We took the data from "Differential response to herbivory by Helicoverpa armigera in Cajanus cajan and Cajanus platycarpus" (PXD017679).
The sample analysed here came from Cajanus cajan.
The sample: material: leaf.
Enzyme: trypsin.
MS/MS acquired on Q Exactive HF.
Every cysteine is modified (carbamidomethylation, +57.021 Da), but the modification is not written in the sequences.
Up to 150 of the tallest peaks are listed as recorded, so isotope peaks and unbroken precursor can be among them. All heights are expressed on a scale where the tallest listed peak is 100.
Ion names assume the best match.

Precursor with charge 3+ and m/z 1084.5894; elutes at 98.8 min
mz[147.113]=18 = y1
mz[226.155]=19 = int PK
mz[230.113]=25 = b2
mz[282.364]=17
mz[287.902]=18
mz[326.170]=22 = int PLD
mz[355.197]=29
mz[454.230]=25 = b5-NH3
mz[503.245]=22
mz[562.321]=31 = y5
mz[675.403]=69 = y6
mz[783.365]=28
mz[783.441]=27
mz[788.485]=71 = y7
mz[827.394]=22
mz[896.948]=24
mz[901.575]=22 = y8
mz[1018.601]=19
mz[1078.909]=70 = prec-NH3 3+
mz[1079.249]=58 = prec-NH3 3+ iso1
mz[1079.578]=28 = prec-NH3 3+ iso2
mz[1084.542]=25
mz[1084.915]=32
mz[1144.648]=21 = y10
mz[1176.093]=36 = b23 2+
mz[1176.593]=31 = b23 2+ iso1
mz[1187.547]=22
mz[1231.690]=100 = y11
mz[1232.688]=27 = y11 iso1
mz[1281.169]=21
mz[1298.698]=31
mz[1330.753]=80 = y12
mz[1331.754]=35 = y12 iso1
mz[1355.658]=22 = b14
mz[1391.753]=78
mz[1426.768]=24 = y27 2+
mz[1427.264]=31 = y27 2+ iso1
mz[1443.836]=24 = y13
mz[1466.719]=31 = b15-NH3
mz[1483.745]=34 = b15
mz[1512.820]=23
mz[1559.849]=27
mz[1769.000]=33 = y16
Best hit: QTGLASVGSDRDAPKPLDIVSNEIILSSLQK
P(correct): 0.90
Lower-ranked matches: none found
Formula: C140H239N39O49
Calculated monoisotopic mass: 3250.7409 Da
Matched intensity: 68%
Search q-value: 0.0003
Precursor neutral mass: 3250.746 Da